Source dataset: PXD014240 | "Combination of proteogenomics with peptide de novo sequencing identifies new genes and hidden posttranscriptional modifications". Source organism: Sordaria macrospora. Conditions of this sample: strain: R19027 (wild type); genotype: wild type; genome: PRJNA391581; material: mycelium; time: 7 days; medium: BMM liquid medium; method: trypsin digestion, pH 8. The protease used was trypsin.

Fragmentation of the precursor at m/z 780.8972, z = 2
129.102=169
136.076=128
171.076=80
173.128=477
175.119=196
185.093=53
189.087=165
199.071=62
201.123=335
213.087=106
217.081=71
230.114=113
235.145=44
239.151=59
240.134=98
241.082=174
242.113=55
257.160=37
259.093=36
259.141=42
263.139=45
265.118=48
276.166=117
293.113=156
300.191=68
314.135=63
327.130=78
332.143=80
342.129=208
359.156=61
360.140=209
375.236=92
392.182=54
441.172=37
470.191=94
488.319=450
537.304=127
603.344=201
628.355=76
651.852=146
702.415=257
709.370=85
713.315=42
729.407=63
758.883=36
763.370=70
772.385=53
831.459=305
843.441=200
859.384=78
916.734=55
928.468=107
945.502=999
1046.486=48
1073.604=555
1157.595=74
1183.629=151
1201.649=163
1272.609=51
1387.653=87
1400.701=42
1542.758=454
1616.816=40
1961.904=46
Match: (ac)-TDTQKNEVDLVTR
Confidence: 99%
Modified residues: acetylation on the N-terminus
Calculated monoisotopic mass: 1559.7791 Da
Share of listed intensity explained: 68%
Bond coverage: 12 of 12
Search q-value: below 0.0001
Protein: Ubiquitin-activating enzyme E1 1 (SMACR_01774, A0A8S9A3E3)
Protein's organism: Sordaria macrospora
Peak identities: 175.119 [y1 +R] | 276.166 [y2 +T] | 375.236 [y3 +V] | 488.319 [y4 +L] | 603.344 [y5 +D] | 702.415 [y6 +V] | 831.459 [y7 +E] | 945.502 [y8 +N] | 1073.604 [y9 +K] | 537.304 [y9^2] | 1201.649 [y10 +Q] | 651.852 [y11^2 +T] | 709.370 [y12^2 +D] | 259.093 [b2 +(ac)-TD] | 360.140 [b3 +T] | 859.384 [b7] | 259.141 [y2-NH3] | 928.468 [y8-NH3] | 1400.701 [y12-NH3] | 241.082 [b2-H2O] | 342.129 [b3-H2O] | 470.191 [b4-H2O] | 713.315 [b6-NH3] | 332.143 [a3] | 772.385 [parent-NH3^2] | 173.128 [VT-CO internal] | 189.087 [DT-CO internal] | 199.071 [DT-H2O internal] | 201.123 [VT internal] | 217.081 [DT internal] | 230.114 [TQ internal] | 257.160 [QK internal]